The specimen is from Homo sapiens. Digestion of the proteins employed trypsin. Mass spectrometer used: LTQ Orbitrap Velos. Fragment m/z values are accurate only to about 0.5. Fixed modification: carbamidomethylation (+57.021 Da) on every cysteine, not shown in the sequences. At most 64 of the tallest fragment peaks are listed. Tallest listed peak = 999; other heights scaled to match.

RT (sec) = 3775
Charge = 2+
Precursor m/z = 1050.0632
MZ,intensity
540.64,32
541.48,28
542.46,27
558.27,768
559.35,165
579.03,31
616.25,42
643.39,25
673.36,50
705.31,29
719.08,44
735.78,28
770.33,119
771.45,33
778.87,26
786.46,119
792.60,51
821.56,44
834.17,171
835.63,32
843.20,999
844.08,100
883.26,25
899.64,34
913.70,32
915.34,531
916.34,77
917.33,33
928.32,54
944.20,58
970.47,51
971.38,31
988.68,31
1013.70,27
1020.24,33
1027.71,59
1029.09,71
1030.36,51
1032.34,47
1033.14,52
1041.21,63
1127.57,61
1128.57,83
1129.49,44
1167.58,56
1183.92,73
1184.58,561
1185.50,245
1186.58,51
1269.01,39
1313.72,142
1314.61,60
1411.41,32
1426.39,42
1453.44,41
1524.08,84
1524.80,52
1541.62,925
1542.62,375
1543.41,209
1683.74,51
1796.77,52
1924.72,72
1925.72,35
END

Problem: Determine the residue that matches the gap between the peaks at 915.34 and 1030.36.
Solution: The residue matching the gap of 115.02 is aspartate (D), residue mass 115.03.

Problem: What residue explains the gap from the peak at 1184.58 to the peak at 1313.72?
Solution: The separation is 129.14, consistent with glutamate (E) at residue mass 129.04.

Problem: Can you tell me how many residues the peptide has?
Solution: 19 residues.

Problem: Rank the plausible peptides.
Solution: LVSDTIGQRVDEIDAAIQR
Certainty: 0.99
Runners-up: none in contention

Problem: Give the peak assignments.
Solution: y15 2+ = 843.20, b14 = 1541.62, y5 = 558.27, b11 = 1184.58, y8 = 915.34, b14 13C = 1542.62, b11 13C = 1185.50, y5 13C = 559.35, b12 = 1313.72, y7 = 786.46, y8 13C = 916.34, b12 13C = 1314.61, b11-NH3 = 1167.58, b17 = 1796.77, b14-NH3 = 1524.80, b16 = 1683.74, y14 2+ = 792.60, b9 = 970.47, y9 = 1030.36, y6 = 673.36, b9 13C = 971.38, y11 2+ = 643.39